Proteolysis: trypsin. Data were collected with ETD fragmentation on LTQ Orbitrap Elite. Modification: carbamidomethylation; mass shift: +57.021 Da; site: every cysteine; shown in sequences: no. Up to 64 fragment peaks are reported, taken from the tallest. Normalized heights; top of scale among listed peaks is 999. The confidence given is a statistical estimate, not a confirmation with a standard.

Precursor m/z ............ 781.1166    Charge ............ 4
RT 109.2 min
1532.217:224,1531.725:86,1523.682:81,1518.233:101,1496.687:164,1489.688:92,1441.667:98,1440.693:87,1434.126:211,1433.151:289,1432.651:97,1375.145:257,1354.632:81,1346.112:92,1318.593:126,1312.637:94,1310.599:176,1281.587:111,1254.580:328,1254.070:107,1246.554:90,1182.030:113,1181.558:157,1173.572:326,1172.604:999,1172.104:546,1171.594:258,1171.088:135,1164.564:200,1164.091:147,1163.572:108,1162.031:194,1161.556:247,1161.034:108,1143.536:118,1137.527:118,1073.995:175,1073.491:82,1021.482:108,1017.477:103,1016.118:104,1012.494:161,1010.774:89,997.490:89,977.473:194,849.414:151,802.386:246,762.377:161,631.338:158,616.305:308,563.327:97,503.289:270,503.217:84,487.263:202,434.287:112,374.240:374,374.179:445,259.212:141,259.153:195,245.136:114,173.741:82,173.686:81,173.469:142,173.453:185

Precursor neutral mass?
3120.437 Da; that is (m/z − 1.00728) times 4.

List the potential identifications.
KLDEQMSQQPTGSQEMEDLKWELDQK
Confidence: 99%

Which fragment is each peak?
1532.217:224 ?,1531.725:86 ?,1523.682:81 ?,1518.233:101 ?,1496.687:164 c25++,1489.688:92 ?,1441.667:98 ?,1440.693:87 ?,1434.126:211 ?,1433.151:289 c24++ isotope,1432.651:97 c24++,1375.145:257 c23++,1354.632:81 ?,1346.112:92 ?,1318.593:126 c22++,1312.637:94 ?,1310.599:176 z22++,1281.587:111 ?,1254.580:328 ?,1254.070:107 c21++,1246.554:90 z21++,1182.030:113 ?,1181.558:157 ?,1173.572:326 ?,1172.604:999 ?,1172.104:546 ?,1171.594:258 ?,1171.088:135 ?,1164.564:200 ?,1164.091:147 ?,1163.572:108 ?,1162.031:194 ?,1161.556:247 ?,1161.034:108 c20++,1143.536:118 ?,1137.527:118 z19++,1073.995:175 z18++ isotope,1073.491:82 z18++,1021.482:108 ?,1017.477:103 ?,1016.118:104 ?,1012.494:161 ?,1010.774:89 ?,997.490:89 ?,977.473:194 c8,849.414:151 c7,802.386:246 z6,762.377:161 c6,631.338:158 c5,616.305:308 z5,563.327:97 ?,503.289:270 c4,503.217:84 ?,487.263:202 z4,434.287:112 ?,374.240:374 c3,374.179:445 z3,259.212:141 c2,259.153:195 z2,245.136:114 ?,173.741:82 ?,173.686:81 ?,173.469:142 ?,173.453:185 ?